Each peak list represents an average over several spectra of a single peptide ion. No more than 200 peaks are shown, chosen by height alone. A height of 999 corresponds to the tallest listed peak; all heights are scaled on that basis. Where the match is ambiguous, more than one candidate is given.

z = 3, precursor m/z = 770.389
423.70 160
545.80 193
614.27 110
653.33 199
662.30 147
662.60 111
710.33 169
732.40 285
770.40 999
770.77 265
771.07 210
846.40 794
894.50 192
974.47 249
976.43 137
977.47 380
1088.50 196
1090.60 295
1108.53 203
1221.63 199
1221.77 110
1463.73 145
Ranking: {"Q[Gln->pyro-Glu]GAIYHGLATLLNQPSPMMQR": "strong"}
Chemical formula: C101H161N29O29S2
Calculated mass: 2308.1456 Da
Backbone bonds with an ion: 8 of 20
Species: Rattus norvegicus
Annotated peaks: y5 (662.30), y7 (846.40), y7²⁺ (423.70), y8 (974.47), y9 (1088.50), b6 (653.33), b7 (710.33), b9 (894.50), b11 (1108.53), b12 (1221.63), b14 (1463.73), b14²⁺ (732.40), b10-H2O (977.47), b11-H2O²⁺ (545.80), b11-H2O or y20-H2O²⁺ (1090.60)

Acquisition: The sample under study is from Rattus norvegicus. Fragmentation | CID. Expect fragment mass errors of up to 0.5 m/z.